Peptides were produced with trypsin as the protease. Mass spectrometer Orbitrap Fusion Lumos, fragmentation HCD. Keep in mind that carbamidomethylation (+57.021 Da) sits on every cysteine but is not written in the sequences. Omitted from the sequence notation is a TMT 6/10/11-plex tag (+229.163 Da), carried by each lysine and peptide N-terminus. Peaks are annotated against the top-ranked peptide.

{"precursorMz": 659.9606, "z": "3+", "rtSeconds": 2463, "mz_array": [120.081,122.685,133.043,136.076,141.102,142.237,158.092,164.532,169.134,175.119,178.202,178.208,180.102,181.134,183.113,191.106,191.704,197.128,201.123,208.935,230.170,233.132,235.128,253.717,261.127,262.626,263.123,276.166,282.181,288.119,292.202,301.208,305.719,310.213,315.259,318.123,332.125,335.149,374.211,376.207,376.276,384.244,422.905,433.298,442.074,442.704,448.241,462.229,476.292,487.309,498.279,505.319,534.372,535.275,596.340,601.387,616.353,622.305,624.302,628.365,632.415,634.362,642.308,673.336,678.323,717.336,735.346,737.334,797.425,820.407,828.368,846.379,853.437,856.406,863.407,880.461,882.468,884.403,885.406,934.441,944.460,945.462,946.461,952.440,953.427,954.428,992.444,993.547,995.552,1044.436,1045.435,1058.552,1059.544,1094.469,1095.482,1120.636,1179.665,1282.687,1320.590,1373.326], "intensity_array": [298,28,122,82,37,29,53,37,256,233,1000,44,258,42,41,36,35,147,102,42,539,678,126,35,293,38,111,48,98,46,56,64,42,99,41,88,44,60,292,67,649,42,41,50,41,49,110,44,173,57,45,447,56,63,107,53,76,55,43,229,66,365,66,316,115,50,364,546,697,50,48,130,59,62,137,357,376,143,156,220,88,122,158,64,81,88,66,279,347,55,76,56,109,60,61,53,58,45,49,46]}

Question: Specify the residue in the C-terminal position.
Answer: R = arginine.

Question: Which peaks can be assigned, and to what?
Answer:
m/z 737.334: b5
m/z 230.170: whole tag
m/z 735.346: y6
m/z 673.336: b5-CH4SO
m/z 120.081: imm F
m/z 175.119: y1
m/z 934.441: y8
m/z 885.406: b6 isotope
m/z 884.403: b6
m/z 863.407: y7
m/z 846.379: y7-NH3
m/z 133.043: imm C(cam)
m/z 678.323: y5
m/z 448.241: b2
m/z 318.123: y2-NH3
m/z 301.208: b1
m/z 535.275: b3
m/z 856.406: a6
m/z 1095.482: y9 isotope
m/z 335.149: y2
m/z 1094.469: y9
m/z 1044.436: b7
m/z 622.305: b4
m/z 158.092: y1-NH3
m/z 820.407: b6-CH4SO
m/z 717.336: y6-H2O
m/z 384.244: b2-CH4SO

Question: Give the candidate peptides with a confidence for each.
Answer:
  AM[+15.9949]SSDFCAQGTEICR: 99%

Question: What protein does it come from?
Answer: Peroxisomal acyl-coenzyme A oxidase 2 (Acox2, Q9QXD1), residues 395 to 409.

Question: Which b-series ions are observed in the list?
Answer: b1, b2, b3, b4, b5, b6 and b7.

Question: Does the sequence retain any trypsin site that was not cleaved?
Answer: Zero missed sites.